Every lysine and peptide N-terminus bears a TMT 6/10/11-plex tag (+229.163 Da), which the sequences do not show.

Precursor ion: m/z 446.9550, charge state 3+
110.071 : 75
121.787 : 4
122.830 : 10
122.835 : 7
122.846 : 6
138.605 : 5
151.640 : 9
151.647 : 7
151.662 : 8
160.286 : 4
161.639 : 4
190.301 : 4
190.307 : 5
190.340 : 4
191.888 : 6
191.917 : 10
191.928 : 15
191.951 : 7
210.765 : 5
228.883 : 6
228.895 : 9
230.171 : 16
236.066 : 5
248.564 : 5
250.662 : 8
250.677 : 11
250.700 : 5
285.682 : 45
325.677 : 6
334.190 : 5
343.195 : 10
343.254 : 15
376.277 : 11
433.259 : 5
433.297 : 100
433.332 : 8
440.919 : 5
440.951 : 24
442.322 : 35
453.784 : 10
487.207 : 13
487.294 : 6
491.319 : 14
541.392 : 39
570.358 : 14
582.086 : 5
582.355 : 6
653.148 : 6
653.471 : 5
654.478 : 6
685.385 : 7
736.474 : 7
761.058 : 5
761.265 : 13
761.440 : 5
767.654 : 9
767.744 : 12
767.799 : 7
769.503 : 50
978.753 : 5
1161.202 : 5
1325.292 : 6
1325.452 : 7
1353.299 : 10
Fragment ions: 376.28 [y1 +K] | 433.30 [y2 +G] | 570.36 [y3 +H] | 285.68 [y3^2] | 685.39 [y4 +D] | 343.20 [y4^2] | 343.25 [b1 +I] | 442.32 [b2 +V] | 541.39 [b3 +V] | 654.48 [b4 +L] | 769.50 [b5 +D] | 453.78 [b6^2 +H] | 334.19 [y4-H2O^2] | 440.95 [parent-H2O^3] | 110.07 [imm(H)] | 230.17 [intact tag]
Interpretation: IVVLDHGK (99%)
Modifications: only the fixed ones
Precursor mass error: -0.4 ppm
Intensity explained: 57%
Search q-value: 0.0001

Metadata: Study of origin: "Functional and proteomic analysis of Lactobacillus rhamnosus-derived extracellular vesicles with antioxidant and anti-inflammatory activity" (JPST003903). The sample analysed here came from Lacticaseibacillus rhamnosus. Experimental condition: strain: BS-Pro-8 (KCTC 15876BP); material: bacterial vesicles (extracellular vesicles and cell-derived vesicles, pooled); method: TMT 6-plex, nano-LC C18, Orbitrap Exploris 480; tmt channels: extracellular vesicles and cell-derived vesicles. Enzyme: trypsin. The data were collected using HCD fragmentation.